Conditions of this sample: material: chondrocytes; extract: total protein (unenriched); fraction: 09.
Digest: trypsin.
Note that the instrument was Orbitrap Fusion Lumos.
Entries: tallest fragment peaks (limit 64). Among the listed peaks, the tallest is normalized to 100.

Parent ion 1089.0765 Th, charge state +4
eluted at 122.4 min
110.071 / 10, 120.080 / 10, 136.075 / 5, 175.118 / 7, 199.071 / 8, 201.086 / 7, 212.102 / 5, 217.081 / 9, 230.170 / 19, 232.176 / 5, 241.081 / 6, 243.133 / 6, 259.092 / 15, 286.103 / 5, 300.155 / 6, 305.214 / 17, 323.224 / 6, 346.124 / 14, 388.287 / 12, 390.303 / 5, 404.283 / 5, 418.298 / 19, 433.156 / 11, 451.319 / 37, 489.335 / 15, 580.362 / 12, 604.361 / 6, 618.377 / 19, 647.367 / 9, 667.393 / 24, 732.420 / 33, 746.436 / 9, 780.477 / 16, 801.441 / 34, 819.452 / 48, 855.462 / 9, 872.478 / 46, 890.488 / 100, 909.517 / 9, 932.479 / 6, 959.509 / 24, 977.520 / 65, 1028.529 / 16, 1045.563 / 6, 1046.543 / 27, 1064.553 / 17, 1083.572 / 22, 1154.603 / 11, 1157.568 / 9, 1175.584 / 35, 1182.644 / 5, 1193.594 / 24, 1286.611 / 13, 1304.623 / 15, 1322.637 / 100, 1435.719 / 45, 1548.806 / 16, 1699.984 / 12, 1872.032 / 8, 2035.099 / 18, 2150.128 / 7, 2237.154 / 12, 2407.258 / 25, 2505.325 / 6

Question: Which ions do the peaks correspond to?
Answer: 451.32 is y1 +K[TMTpro], 580.36 is y2 +E, 667.39 is y3 +S, 780.48 is y4 +L, 909.52 is y5 +E, 1154.60 is y7 +NM, 1699.98 is y9 +K[TMTpro]L, 1872.03 is y11 +GD, 2035.10 is y12 +Y, 2150.13 is y13 +D, 2237.15 is y14 +S, 2407.26 is y16 +GI, 418.30 is b1 +[TMTpro]-L, 489.34 is b2 +A, 618.38 is b3 +E, 732.42 is b4 +N, 819.45 is b5 +S, 890.49 is b6 +A, 977.52 is b7 +S, 1064.55 is b8 +S, 1193.59 is b9 +E, 1322.64 is b10 +E, 1435.72 is b11 +L, 1548.81 is b12 +L, 801.44 is b5-H2O, 872.48 is b6-H2O, 959.51 is b7-H2O, 1046.54 is b8-H2O, 1175.58 is b9-H2O, 1304.62 is b10-H2O, 390.30 is a1, 199.07 is internal-SE-H2O, 201.09 is internal-AE, 217.08 is internal-SE, 241.08 is internal-EE-H2O, 243.13 is internal-EL, 259.09 is internal-EE, 300.16 is internal-VAE, 346.12 is internal-SEE, 433.16 is internal-SSEE, 136.08 is immonium Y, 305.21 is cleaved tag

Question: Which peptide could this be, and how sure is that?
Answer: [TMTpro]-LAENSASSEELLVAEVGISDYGDK[TMTpro]LNMELSEK[TMTpro]
Conf.: 0.99